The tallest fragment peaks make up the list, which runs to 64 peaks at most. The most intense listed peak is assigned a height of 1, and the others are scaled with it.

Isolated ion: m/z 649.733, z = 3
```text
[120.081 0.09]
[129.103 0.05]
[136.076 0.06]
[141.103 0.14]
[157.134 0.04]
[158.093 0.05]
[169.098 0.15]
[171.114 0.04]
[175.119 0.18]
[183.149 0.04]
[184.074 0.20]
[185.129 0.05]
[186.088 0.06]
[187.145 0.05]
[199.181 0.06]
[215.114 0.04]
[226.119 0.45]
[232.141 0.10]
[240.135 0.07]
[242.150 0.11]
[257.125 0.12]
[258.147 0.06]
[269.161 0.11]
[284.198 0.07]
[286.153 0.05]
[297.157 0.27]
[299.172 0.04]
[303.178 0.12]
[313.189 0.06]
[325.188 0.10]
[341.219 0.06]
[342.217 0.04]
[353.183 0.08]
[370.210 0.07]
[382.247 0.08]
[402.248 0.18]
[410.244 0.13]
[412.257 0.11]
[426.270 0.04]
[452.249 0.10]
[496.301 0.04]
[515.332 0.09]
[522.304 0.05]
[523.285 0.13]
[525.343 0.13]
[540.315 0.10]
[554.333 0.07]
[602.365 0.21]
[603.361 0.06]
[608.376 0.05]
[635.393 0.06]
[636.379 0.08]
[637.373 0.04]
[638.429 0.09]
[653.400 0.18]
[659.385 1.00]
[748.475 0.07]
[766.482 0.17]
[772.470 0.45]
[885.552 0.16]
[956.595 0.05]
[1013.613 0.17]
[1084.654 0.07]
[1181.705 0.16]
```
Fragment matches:
175.12,y1 +R
232.14,y2 +G
303.18,y3 +A
402.25,y4 +V
515.33,y5 +L
602.37,y6 +S
659.39,y7 +G
772.47,y8 +L
885.55,y9 +L
956.60,y10 +A
1013.61,y11 +G
1084.65,y12 +A
1181.71,y13 +P
186.09,b2 +QG
257.13,b3 +A
370.21,b4 +I
540.32,b6 +VA
653.40,b7 +L
766.48,b8 +L
215.11,y2-17
286.15,y3-17
353.18,b4-17
452.25,b5-17
522.30,b6-18
523.29,b6-17
635.39,b7-18
636.38,b7-17
748.48,b8-18
158.09,a2
342.22,a4
141.10,internal PA-28
157.13,internal AI-28
169.10,internal PA
171.11,internal VA
185.13,internal AI
226.12,internal PAG
240.14,internal LGS-18
242.15,internal GAI
258.15,internal LGS
284.20,internal AIV
297.16,internal PAGA
313.19,internal AGAL
341.22,internal GAIV
410.24,internal PAGAL
Sequence: QGAIVALLPAGALLGSLVAGR
Probability correct: 99%
Close rivals: none
Modified residues: none; Chemical formula: C88H155N25O24; Calculated mass: 1946.1677 Da; Organism: Neurospora crassa; Precursor neutral mass: 1946.177 Da

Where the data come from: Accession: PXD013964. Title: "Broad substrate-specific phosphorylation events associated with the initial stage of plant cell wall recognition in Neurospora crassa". The origin of the sample is Neurospora crassa. Experimental condition: strain: FGSC 2489; genotype: wild type; medium: Vogel's salts, pre-grown on 2% sucrose; treatment: D-xylose; dose: 2 mM; time: 2 minute. Protein cleavage by trypsin. The spectra were recorded on Q Exactive.